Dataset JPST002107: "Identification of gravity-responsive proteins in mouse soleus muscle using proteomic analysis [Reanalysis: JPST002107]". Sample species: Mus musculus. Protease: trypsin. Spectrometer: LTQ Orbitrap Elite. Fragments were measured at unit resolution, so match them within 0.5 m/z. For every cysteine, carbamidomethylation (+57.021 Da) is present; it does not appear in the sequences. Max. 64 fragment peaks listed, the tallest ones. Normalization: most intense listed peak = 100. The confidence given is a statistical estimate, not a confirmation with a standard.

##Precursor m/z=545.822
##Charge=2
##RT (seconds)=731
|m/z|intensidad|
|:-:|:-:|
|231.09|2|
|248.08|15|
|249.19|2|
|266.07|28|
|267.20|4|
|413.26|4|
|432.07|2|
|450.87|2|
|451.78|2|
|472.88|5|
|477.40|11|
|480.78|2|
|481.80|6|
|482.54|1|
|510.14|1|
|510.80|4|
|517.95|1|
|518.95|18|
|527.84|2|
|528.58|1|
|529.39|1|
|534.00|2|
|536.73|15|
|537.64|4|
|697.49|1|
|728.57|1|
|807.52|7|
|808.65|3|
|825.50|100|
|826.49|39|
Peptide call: HKPPKVQEK
Est. probability: 99%
Formula: C49H83N15O13; Explained intensity: 79%; Cleavages seen: 3 of 8; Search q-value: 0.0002
Ions assigned:
248.08: b2-H2O
266.07: b2
413.26: y7++
472.88: b8++
477.40: y8++
536.73: parent-H2O++
807.52: y7-H2O
808.65: y7-H2O M+1
825.50: y7
826.49: y7 M+1